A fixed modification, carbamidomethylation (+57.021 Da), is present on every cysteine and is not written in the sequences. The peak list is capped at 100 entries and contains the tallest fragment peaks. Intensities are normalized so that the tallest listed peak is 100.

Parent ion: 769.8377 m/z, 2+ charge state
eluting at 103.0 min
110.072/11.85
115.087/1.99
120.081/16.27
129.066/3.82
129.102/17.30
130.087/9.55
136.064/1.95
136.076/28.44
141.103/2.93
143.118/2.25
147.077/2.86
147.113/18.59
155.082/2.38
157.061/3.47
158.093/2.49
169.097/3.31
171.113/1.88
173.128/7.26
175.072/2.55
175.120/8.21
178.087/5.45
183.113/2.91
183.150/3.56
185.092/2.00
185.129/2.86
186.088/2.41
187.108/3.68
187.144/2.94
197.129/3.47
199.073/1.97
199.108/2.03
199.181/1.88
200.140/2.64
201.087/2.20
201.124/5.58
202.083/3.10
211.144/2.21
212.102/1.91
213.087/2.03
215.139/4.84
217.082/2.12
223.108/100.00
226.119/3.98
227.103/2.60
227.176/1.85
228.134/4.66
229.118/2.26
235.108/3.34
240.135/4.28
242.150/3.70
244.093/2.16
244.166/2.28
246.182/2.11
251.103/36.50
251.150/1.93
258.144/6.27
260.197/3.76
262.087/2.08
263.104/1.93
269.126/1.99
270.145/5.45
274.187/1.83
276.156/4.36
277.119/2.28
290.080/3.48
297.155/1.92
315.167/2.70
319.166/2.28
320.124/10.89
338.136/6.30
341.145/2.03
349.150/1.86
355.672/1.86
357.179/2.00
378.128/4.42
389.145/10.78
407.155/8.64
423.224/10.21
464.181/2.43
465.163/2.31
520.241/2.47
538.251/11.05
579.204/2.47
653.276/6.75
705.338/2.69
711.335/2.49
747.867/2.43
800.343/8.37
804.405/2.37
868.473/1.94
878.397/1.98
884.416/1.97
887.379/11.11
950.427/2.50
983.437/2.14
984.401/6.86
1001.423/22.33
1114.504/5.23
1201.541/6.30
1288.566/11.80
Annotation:
- 147.113: y1 +K
- 276.156: y2 +E
- 423.224: y3 +F
- 653.276: y5 +DD
- 800.343: y6 +F
- 887.379: y7 +S
- 1114.504: y9 +IN
- 1201.541: y10 +S
- 1288.566: y11 +S
- 251.103: b2 +SY
- 338.136: b3 +S
- 538.251: b5 +SI
- 1001.423: b9
- 129.102: y1-18
- 130.087: y1-17
- 258.144: y2-18
- 320.124: b3-18
- 407.155: b4-18
- 520.241: b5-18
- 984.401: b9-17
- 223.108: a2
- 147.077: int SS-28
- 157.061: int SS-18
- 173.128: int SI-28
- 175.072: int SS
- 183.113: int SI-18
- 200.140: int IN-28
- 201.124: int SI
- 202.083: int NS
- 228.134: int IN
- 235.108: int SF
- 263.104: int FD
- 277.119: int FE
- 297.155: int SIN-18
- 315.167: int SIN
- 349.150: int NSF
- 378.128: int FDD
- 464.181: int NSFD
- 465.163: int SFDD
- 120.081: imm. F
- 136.076: imm. Y
Possible peptides:
1. SYSSINSFDDFEK: 0.99
Elemental formula: C68H95N15O26; Precursor error: +2.3 ppm; Intensity explained: 70%; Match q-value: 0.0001; Protein: WSN domain-containing protein (CELE_K09F6.3, O16728); Organism: Caenorhabditis elegans; Neutral mass: 1537.661 Da; Residues whose order the peaks leave open: S1-Y2

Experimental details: The study's record names Caenorhabditis elegans and Homo sapiens. Digestion: trypsin. Acquired on Q Exactive HF with HCD.